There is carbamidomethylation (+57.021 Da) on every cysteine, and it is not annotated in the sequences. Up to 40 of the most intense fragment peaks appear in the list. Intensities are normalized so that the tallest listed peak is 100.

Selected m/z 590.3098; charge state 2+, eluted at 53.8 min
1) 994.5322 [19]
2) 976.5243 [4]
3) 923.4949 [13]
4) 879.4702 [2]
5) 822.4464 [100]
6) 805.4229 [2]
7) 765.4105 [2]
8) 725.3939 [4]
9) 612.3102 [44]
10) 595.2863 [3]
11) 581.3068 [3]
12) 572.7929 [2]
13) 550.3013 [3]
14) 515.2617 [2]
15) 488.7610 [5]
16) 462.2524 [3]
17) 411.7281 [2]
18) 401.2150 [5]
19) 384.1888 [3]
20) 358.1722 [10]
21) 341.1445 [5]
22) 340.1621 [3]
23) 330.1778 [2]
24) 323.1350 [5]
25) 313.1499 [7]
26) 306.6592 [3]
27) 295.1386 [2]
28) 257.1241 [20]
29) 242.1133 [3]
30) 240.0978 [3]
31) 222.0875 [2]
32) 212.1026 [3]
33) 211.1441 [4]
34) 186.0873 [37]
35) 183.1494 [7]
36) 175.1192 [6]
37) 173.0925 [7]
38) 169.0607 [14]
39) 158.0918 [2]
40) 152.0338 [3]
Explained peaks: y1 +R (175.1192), y3 +PE (401.2150), y4 +N (515.2617), y5 +P (612.3102), y5^2+ (306.6592), y6 +I (725.3939), y7 +P (822.4464), y7^2+ (411.7281), y8 +T (923.4949), y8^2+ (462.2524), y9 +A (994.5322), b2 +GQ (186.0873), b3 +A (257.1241), b4 +T (358.1722), y3-NH3 (384.1888), y5-NH3 (595.2863), y7-NH3 (805.4229), y9-H2O (976.5243), y9-H2O^2+ (488.7610), b2-NH3 (169.0607), b3-NH3 (240.0978), b4-H2O (340.1621), b4-NH3 (341.1445), b6-H2O (550.3013), a2 (158.0918), a4 (330.1778), p-H2O^2+ (581.3068), internal AT (173.0925), internal PI-CO (183.1494), internal PI (211.1441), internal PN (212.1026)
Best match: GQATPIPNPER (confidence 99%)
Theoretical neutral mass: 1178.6044 Da; Precursor mass error: +0.6 ppm; Share of listed intensity explained: 93%; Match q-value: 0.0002; Residues the ladder does not order: G1-Q2, P9-E10

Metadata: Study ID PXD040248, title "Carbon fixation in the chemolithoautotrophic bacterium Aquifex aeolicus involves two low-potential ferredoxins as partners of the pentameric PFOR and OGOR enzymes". Organism(s): Aquifex aeolicus. Conditions of this sample: strain: VF5; material: cells; medium: SME mineral medium with thiosulfate under H2/CO2; time: late exponential phase; extract: total protein extract (5% SDS), S-Trap digestion. Proteolysis was carried out with trypsin. The fragmentation method was HCD, and the measurements were made on Q Exactive.